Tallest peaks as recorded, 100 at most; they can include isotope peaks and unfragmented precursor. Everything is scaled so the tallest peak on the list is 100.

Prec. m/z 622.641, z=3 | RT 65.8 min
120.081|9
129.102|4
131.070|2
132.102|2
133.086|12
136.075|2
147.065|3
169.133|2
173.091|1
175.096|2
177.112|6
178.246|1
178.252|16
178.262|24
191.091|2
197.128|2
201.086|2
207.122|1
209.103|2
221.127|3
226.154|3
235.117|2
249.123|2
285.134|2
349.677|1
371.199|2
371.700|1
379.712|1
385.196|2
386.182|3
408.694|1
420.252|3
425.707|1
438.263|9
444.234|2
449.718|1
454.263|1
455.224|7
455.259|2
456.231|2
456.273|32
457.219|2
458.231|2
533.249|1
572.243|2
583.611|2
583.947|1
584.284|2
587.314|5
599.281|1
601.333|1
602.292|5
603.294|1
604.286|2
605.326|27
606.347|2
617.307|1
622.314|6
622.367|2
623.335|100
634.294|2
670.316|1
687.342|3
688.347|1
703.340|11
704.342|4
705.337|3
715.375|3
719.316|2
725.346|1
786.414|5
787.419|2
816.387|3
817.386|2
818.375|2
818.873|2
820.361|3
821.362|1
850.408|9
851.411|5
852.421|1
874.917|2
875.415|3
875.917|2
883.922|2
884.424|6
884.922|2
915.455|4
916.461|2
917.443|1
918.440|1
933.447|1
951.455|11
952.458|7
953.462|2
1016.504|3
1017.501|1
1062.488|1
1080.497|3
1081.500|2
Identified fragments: 120.081 is imm. F, 132.102 is y1, 169.133 is a2, 197.128 is b2, 349.677 is b6-NH3²⁺, 385.196 is b7-NH3²⁺, 386.182 is int. TFH, 425.707 is y7²⁺, 449.718 is b8-NH3²⁺, 454.263 is b4, 455.224 is y4, 456.231 is y4 iso1, 457.219 is int. TFHA, 458.231 is b8²⁺, 533.249 is int. FTFH, 584.284 is y5-H2O, 601.333 is b5, 602.292 is y5, 603.294 is y5 iso1, 687.342 is int. PKEFNA, 688.347 is int. PKEFNA iso1, 703.340 is y6, 704.342 is y6 iso1, 715.375 is b6, 786.414 is b7, 787.419 is b7 iso1, 850.408 is y7, 851.411 is y7 iso1, 852.421 is y7 iso2, 874.917 is y15-H2O²⁺, 875.415 is y15-NH3²⁺, 875.917 is y15-NH3²⁺ iso1, 883.922 is y15²⁺, 915.455 is b8, 916.461 is b8 iso1, 933.447 is y8-H2O, 951.455 is y8, 952.458 is y8 iso1, 953.462 is y8 iso2, 1016.504 is b9, 1017.501 is b9 iso1, 1062.488 is y9-H2O, 1080.497 is y9, 1081.500 is y9 iso1
ID: VPKEFNAETFTFHADI
How sure: 99%
Theoretical neutral mass: 1864.8996 Da
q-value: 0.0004

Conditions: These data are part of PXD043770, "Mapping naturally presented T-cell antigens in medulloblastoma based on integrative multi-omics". The specimen is from Homo sapiens. Recorded for this sample: material: brain tumor tissue; clinical group: medulloblastoma; extract: HLA class II immunoprecipitation (Tü39 and L243). Digestion enzyme: none used. Measured on Orbitrap Fusion Lumos (HCD).